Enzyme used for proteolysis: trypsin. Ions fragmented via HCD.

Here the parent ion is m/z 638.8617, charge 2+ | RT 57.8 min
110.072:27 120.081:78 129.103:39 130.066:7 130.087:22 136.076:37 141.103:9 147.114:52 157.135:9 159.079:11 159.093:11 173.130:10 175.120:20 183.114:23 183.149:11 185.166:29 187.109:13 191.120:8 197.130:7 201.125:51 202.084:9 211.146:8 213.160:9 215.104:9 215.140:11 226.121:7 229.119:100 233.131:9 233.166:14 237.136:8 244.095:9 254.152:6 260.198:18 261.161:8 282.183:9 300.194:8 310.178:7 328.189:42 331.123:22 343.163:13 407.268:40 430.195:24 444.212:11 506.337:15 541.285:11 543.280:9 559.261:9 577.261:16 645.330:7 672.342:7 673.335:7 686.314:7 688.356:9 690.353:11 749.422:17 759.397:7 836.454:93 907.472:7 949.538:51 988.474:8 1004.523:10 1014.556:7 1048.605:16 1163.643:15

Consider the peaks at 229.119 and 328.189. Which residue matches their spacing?
The separation is 99.070, consistent with valine (V) at residue mass 99.068.

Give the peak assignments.
- 147.114: y1
- 260.198: y2
- 407.268: y3
- 506.337: y4
- 749.422: y6
- 836.454: y7
- 949.538: y8
- 1048.605: y9
- 1163.643: y10
- 229.119: b2
- 328.189: b3
- 129.103: y1-H2O
- 130.087: y1-NH3
- 310.178: b3-H2O
- 201.125: a2
- 300.194: a3
- 185.166: internal VL-CO
- 187.109: internal DV-CO
- 202.084: internal SN
- 213.160: internal VL
- 215.104: internal DV
- 233.166: internal FI-CO
- 244.095: internal NE
- 261.161: internal FI
- 343.163: internal NEV
- 430.195: internal SNEV
- 444.212: internal LSNE
- 120.081: Imm-F

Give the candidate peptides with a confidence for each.
LDVLSNEVFIK
Confidence: high, 99%

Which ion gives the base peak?
That peak, m/z 229.119, is b2: the first 2 residues (LD), charge 1+.

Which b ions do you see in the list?
b2 and b3.